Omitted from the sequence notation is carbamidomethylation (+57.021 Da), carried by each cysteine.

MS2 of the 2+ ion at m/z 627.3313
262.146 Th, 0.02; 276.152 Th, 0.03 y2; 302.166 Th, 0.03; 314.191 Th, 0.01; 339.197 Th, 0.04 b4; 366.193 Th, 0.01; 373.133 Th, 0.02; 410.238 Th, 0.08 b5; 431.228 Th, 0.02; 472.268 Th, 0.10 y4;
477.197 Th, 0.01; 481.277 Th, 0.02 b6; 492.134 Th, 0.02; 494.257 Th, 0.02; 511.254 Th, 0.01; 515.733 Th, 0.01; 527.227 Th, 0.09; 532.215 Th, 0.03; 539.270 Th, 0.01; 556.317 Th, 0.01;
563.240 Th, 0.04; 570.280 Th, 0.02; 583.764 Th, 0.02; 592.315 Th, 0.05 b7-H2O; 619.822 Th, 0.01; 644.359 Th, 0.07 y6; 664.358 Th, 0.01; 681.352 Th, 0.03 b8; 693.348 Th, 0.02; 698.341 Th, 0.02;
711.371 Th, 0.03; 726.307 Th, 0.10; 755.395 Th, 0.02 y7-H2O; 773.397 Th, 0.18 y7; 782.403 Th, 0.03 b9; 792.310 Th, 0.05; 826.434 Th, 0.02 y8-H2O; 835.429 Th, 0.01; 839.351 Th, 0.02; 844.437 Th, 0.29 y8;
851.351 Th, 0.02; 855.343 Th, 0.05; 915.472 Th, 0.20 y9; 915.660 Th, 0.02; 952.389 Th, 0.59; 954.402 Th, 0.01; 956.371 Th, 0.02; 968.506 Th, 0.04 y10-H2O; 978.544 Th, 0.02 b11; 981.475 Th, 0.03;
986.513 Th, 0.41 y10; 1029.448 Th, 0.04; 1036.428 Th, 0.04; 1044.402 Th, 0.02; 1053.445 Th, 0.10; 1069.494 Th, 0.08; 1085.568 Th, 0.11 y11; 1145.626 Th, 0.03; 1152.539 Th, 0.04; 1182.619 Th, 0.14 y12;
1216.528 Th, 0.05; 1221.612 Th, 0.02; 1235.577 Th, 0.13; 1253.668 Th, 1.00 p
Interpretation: APVAAAEATPVEK (prob. 99%)
Error: -14.6 ppm
Backbone bonds with an ion: 10 of 12
Peptide ends: one end was not made by the enzyme

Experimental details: Source species: Periconia digitata. Sample details: strain: Y3 (CNCM I-4278); material: mycelium. Peptides were produced with trypsin as the protease. The instrument used was timsTOF Pro.